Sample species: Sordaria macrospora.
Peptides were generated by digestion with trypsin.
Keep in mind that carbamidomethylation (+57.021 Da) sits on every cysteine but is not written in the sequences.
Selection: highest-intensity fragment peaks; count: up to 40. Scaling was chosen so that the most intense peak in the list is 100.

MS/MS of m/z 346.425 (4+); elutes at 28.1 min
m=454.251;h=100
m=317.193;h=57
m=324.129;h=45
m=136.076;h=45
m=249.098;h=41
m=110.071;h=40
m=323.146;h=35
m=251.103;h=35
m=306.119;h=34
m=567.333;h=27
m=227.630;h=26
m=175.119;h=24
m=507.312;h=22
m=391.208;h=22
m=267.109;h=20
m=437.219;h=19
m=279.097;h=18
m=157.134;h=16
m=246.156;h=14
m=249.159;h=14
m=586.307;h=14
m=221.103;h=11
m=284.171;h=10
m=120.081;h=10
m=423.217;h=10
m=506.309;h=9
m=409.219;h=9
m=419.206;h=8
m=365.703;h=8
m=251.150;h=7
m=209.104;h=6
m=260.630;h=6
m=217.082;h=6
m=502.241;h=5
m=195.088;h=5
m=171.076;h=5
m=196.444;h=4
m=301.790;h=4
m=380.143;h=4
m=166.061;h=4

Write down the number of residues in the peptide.
A total of 12 residues.

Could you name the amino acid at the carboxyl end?
The residue is arginine (R).

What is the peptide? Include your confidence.
EHGITDYIHAAR (0.99)

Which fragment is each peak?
{"y(1)": 175.12, "y(2)": 246.16, "y(3)": 317.19, "y(4)": 454.25, "y(4)²⁺": 227.63, "y(5)": 567.33, "y(5)²⁺": 284.17, "y(6)²⁺": 365.70, "y(7)²⁺": 423.22, "b(2)": 267.11, "b(3)": 324.13, "b(2)-H2O": 249.10, "b(3)-H2O": 306.12, "b(4)-H2O": 419.21, "b(5)-H2O²⁺": 260.63, "internal HG": 195.09, "internal HA": 209.10, "internal TD": 217.08, "internal DY-CO": 251.10, "internal IH": 251.15, "internal DY": 279.10, "internal TDY": 380.14, "internal HGIT": 409.22, "imm H": 110.07, "imm Y": 136.08}